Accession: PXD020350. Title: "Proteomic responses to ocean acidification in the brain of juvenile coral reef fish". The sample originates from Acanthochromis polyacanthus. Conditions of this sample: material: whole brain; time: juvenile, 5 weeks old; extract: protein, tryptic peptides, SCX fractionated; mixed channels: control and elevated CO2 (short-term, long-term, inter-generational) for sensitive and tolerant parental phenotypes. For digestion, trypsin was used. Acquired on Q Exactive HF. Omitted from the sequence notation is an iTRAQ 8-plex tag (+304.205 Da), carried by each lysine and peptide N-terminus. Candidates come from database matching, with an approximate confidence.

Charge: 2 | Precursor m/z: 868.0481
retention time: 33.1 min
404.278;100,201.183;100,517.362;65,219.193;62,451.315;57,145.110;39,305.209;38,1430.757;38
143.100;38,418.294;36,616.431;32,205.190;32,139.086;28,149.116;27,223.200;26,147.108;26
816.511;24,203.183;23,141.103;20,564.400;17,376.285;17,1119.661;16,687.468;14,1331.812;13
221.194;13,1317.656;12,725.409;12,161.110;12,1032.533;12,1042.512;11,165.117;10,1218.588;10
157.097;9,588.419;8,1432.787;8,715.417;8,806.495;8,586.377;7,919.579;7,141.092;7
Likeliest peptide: VLVAELNQLK
Probability correct: 99%
Mods: only the fixed ones | Theoretical neutral mass: 1734.0865 Da | Mass error: -2.8 ppm | Bonds covered: 8 of 9
Peak annotations: y1 (451.315) | y2 (564.400) | y4 (806.495) | y5 (919.579) | y7 (1119.661) | y9 (1331.812) | b1 (404.278) | b2 (517.362) | b3 (616.431) | b4 (687.468) | b5 (816.511) | a1 (376.285) | whole tag (305.209)